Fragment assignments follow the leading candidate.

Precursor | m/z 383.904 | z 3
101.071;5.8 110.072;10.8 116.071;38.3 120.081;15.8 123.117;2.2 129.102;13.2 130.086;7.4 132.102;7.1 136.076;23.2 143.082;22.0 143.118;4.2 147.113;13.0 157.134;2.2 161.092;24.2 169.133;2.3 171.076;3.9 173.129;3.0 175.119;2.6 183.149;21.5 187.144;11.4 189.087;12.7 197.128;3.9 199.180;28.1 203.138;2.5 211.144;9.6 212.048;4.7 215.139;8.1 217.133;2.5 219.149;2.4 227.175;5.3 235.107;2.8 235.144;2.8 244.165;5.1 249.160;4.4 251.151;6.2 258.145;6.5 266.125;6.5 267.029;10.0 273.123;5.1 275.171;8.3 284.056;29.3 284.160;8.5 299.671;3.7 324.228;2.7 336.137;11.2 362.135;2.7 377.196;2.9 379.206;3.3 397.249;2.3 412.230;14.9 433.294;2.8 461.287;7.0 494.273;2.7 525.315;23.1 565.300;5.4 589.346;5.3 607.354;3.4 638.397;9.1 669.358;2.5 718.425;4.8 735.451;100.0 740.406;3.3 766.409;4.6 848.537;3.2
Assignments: 147.113 y1, 275.171 y2, 412.230 y3, 525.315 y4, 638.397 y5, 735.451 y6, 848.537 y7, 189.087 b2, 129.102 y1-H2O, 130.086 y1-NH3, 258.145 y2-NH3, 718.425 y6-NH3, 171.076 b2-H2O, 284.160 b3-H2O, 397.249 b4-H2O, 161.092 a2, 183.149 internal IP-CO, 187.144 internal TL-CO, 197.128 internal TL-H2O, 199.180 internal LI-CO, 211.144 internal IP, 215.139 internal TL, 227.175 internal LI, 251.151 internal LH, 266.125 internal HQ, 324.228 internal LIP, 379.206 internal LHQ, 461.287 internal PILH, 589.346 internal PILHQ, 101.071 imm. Q, 110.072 imm. H
Call: STLIPILHQK
P(correct): 0.99
PTMs: none
Calculated mass: 1148.6917 Da
Matched intensity: 62%
Cleavages seen: 8 of 9
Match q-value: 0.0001
From protein: Sister chromatid cohesion protein PDS5 homolog A (pds5a, A1L1F4)
Species: Danio rerio
Measured neutral mass: 1148.690 Da
Order not shown by the fragments: S1-T2

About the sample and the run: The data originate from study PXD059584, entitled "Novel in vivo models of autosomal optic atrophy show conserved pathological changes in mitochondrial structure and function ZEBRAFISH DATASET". This sample is of Danio rerio origin. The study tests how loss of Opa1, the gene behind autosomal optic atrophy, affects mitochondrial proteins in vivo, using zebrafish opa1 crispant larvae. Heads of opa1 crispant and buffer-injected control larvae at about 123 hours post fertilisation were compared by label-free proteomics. Experimental condition: material: larval heads. Digestion of the proteins employed trypsin. Acquired on Q Exactive. Multiply charged fragments may be listed at their singly charged m/z, since the data were charge-deconvoluted.